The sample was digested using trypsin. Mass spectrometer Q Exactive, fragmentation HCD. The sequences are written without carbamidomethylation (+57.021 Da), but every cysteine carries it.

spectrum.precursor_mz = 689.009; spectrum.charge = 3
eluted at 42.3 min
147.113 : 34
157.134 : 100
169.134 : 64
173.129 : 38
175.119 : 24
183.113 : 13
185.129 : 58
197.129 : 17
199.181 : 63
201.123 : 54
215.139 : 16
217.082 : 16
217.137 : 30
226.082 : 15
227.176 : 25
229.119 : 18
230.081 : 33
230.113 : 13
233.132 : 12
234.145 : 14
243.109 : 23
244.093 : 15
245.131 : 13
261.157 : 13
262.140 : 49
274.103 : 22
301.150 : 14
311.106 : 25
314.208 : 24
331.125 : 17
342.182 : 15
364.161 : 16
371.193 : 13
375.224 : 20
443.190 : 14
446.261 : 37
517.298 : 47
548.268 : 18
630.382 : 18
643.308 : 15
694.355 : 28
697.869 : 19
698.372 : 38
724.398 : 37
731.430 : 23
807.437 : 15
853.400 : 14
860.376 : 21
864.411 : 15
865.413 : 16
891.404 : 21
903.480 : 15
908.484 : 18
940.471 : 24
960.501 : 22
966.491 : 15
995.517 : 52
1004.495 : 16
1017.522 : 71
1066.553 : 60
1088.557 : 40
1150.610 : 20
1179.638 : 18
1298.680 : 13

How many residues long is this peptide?
The peptide is 22 residues long.

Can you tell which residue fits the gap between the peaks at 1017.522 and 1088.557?
Here the gap is 71.035, a match for alanine (A) with its residue mass of 71.037.

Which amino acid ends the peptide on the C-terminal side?
K, that is, lysine.

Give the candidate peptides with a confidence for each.
AIADSEGFSVAGGGDTLAAIDK (almost certain, 99%)

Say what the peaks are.
147.113 is y(1) +K, 262.140 is y(2) +D, 375.224 is y(3) +I, 446.261 is y(4) +A, 517.298 is y(5) +A, 630.382 is y(6) +L, 731.430 is y(7) +T, 903.480 is y(9) +GD, 960.501 is y(10) +G, 1017.522 is y(11) +G, 1088.557 is y(12) +A, 185.129 is b(2) +AI, 371.193 is b(4) +AD, 860.376 is b(9)-H2O, 157.134 is a(2), 243.109 is internal AGGG, 274.103 is internal ADS, 331.125 is internal GGDT

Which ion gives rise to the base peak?
The signal at m/z 157.134 is annotated a(2): the first 2 residues (AI), charge 1+, minus CO.

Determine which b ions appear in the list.
b2 and b4.

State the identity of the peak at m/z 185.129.
m/z 185.129 is due to b(2), that is, the first 2 residues (AI), charge 1+.

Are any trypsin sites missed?
The peptide contains none.